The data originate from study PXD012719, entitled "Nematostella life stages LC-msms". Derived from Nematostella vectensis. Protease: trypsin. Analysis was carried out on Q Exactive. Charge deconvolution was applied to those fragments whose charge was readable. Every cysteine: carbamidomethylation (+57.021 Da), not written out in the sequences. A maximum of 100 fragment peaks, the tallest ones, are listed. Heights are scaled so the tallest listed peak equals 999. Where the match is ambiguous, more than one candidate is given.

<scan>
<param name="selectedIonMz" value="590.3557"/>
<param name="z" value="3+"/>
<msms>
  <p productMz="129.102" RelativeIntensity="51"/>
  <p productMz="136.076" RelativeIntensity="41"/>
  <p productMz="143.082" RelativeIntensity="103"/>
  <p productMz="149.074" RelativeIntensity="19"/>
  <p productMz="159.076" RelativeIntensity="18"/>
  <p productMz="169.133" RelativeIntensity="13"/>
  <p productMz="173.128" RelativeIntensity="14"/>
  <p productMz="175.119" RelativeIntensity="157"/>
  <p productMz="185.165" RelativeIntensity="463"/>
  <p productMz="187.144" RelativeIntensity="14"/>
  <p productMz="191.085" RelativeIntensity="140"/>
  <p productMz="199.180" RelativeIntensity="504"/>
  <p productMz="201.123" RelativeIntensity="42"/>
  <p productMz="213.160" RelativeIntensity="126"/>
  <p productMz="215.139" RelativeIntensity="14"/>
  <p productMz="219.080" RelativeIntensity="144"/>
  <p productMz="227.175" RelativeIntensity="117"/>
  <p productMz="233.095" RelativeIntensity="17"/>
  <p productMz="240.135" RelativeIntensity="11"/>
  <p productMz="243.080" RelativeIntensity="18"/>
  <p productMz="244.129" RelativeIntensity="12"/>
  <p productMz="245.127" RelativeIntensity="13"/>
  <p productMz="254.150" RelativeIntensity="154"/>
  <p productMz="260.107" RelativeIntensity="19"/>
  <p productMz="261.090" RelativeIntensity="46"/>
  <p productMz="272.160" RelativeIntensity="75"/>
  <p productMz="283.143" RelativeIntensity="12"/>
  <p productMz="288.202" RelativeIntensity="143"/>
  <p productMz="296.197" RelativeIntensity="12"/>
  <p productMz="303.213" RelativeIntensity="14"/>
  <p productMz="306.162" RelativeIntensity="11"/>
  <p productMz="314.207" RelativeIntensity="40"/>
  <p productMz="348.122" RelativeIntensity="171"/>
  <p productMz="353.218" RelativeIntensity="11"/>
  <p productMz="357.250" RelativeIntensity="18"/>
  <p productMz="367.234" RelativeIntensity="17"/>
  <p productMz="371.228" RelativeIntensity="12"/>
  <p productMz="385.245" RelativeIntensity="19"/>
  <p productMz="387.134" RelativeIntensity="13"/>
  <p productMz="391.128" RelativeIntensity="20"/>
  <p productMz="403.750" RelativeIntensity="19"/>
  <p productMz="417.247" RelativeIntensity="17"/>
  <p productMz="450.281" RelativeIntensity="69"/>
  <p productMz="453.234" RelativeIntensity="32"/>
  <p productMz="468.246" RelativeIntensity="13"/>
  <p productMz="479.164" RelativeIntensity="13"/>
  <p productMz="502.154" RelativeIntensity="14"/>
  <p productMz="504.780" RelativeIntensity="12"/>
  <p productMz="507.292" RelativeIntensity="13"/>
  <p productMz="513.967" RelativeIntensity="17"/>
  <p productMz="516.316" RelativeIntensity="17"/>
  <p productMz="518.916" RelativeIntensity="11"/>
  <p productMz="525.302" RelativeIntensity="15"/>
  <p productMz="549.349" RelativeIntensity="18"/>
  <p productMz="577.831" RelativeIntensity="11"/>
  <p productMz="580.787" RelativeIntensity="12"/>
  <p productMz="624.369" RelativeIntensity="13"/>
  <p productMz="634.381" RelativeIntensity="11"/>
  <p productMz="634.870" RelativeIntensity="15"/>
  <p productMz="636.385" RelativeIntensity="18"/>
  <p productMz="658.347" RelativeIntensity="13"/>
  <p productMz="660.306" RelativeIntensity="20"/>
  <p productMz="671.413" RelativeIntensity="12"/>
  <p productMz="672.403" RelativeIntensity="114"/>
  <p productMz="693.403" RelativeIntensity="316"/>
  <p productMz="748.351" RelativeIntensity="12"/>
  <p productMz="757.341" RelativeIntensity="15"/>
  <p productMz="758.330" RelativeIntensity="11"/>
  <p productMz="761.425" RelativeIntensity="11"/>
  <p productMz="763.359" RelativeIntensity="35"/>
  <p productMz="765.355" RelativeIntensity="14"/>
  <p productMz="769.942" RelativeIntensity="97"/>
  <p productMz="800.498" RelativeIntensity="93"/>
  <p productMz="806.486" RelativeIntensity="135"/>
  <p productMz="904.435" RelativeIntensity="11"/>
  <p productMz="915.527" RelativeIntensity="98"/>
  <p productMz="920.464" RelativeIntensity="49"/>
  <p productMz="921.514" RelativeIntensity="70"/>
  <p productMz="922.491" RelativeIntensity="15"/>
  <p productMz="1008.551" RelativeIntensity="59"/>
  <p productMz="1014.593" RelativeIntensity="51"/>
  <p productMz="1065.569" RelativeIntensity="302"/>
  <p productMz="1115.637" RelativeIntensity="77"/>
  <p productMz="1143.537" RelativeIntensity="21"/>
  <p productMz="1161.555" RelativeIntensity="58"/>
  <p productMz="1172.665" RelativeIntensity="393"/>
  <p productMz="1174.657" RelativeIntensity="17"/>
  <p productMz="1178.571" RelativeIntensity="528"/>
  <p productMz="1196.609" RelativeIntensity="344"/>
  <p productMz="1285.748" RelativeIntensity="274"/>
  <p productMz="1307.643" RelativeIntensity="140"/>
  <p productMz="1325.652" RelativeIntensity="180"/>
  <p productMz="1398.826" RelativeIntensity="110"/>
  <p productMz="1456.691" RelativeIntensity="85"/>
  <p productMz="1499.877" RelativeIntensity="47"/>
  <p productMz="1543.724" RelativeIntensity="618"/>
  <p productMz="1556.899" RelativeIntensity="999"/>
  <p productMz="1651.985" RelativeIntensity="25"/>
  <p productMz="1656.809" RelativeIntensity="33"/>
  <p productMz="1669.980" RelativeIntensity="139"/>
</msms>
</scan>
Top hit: VIGTLLGTVDKGVVEIR
Conf.: high
Modifications: none
Elemental formula: C79H141N21O24
Calculated monoisotopic mass: 1768.0458 Da
Intensity explained: 42%
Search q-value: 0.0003
Protein match: Eukaryotic translation initiation factor 3 subunit F (NEMVEDRAFT_v1g230299, A7SIV6)
Protein's organism: Nematostella vectensis
Neutral mass: 1768.045 Da
Order taken from the database: G12-V13
Assigned peaks:
y(1): 175.119
y(2): 288.202
y(3): 417.247
y(4): 516.316
y(6): 672.403
y(7): 800.498
y(8): 915.527
y(9): 1014.593
y(10): 1115.637
y(11): 1172.665
y(12): 1285.748
y(13): 1398.826
y(14): 1499.877
y(15): 1556.899
y(16): 1669.980
b(2): 213.160
b(4): 371.228
y(11)-H2O^2: 577.831
y(12)-NH3^2: 634.870
y(15)-H2O^2: 769.942
y(16)-H2O: 1651.985
b(4)-H2O: 353.218
a(2): 185.165
IGT-H2O internal: 254.150
IGT internal: 272.160
IGTL internal: 385.245